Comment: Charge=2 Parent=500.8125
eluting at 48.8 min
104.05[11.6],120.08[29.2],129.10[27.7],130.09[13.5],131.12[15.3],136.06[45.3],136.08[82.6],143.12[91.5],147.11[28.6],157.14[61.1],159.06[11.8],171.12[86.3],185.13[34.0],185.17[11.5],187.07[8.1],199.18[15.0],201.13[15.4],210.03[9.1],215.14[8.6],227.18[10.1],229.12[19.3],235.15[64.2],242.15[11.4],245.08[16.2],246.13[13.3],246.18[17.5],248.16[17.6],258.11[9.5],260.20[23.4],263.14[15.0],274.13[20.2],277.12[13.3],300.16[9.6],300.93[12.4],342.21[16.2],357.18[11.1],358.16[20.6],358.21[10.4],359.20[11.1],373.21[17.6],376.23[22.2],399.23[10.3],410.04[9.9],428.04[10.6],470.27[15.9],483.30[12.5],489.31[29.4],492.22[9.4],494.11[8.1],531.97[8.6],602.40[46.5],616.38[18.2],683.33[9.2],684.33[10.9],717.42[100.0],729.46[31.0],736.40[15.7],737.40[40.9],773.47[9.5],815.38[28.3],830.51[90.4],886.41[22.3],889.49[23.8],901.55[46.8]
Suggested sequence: VAIDLLQTK, 99%
Elemental formula: C45H81N11O14
From protein: Uridine kinase (udk, A0A1D2KAC8)
Measured neutral mass: 999.610 Da
Residues whose order the peaks leave open: none
Fragment annotation:
y6	717.42
a2	143.12
y7	830.51
b2	171.12
y8	901.55
y5	602.40
y4	489.31
y1	147.11
y1-H2O	129.10
y3	376.23
y2	248.16
internal-IDL	342.21
internal-DLLQ	470.27
y1-NH3	130.09
y3-NH3	359.20
y3-H2O	358.21
b4	399.23
internal-AID	300.16

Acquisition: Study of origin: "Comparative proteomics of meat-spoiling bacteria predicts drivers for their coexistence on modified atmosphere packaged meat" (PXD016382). Experimental condition: material: bacterial cells; medium: meat simulation medium; time: exponential growth phase. Protein digestion was performed with trypsin. Measured on Q Exactive HF-X (HCD).